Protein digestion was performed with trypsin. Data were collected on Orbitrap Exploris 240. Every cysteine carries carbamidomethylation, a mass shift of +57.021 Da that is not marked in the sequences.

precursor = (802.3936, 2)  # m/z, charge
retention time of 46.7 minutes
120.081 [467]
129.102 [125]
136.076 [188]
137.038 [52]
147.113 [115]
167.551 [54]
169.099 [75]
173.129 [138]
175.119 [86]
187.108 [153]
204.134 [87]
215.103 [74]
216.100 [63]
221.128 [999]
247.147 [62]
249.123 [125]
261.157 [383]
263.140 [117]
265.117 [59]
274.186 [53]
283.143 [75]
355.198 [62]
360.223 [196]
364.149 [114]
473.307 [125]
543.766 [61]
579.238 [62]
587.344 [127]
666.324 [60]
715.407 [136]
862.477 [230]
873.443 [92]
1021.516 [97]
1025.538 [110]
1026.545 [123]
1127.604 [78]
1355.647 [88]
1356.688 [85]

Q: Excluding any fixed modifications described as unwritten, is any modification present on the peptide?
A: No, none.

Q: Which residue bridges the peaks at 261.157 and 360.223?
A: The gap amounts to 99.066; the matching residue is valine (V) at residue mass 99.068.

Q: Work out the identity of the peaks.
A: immonium F 120.081 | y1-H2O 129.102 | immonium Y 136.076 | y1 147.113 | y2-NH3 187.108 | y2 204.134 | a2 221.128 | b2 249.123 | y3 261.157 | int(TY) 265.117 | y4 360.223 | b3 364.149 | y5 473.307 | b5 579.238 | y6 587.344 | y7 715.407 | y8 862.477 | y9 1025.538 | y9 isotope 1026.545 | y12 1355.647

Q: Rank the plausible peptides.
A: TFDNTYFQNLVGGK
ID confidence: near certain
Not ruled out: none close

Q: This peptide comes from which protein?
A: Peroxidase (OLEA9_A050416, A0A8S0SSW9), residues 248 to 261.

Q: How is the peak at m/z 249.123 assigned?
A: m/z 249.123 is due to b2, that is, the first 2 residues (TF), charge 1+.